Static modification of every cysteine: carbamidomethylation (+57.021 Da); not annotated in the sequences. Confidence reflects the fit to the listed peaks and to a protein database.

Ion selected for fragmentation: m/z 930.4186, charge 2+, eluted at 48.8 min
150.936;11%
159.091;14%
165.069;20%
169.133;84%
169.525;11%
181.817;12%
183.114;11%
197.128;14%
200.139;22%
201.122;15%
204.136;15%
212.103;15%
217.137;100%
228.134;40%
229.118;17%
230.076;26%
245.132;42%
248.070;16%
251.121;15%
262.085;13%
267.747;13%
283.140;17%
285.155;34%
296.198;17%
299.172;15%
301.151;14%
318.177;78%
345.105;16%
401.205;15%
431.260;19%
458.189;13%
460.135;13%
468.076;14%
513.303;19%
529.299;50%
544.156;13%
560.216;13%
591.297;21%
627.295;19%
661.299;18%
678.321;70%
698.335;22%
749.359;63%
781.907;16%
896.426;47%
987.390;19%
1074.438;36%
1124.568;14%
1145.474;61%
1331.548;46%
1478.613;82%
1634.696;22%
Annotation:
204.136 → y2+
318.177 → y3+
431.260 → y4+
591.297 → y5+
678.321 → y6+
749.359 → y7+
896.426 → y8+
245.132 → b2+
301.151 → y3-NH3+
661.299 → y6-NH3+
217.137 → a2+
285.155 → int. ING
345.105 → int. DND
458.189 → int. NDDL
ID: LMFDNDDLFASCINGK
Estimated confidence: firm, 99%
PTMs: only the fixed ones | Formula: C80H122N20O27S2 | Theoretical neutral mass: 1858.8230 Da | Precursor mass error: -0.2 ppm | Explained intensity: 38% | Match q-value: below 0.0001 | Protein: Ribosome assembly protein SQT1 (SQT1, P35184) | Protein positions: 358-373 | Protein's organism: Saccharomyces cerevisiae | Order taken from the database: L1-M2, F3-L8, G15-K16

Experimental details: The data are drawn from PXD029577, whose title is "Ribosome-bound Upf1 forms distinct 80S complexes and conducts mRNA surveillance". The sample was obtained from Saccharomyces cerevisiae. Sample conditions: method: Orbitrap Fusion Lumos, C-terminal FLAG tag dataset. Proteins were cut into peptides with trypsin.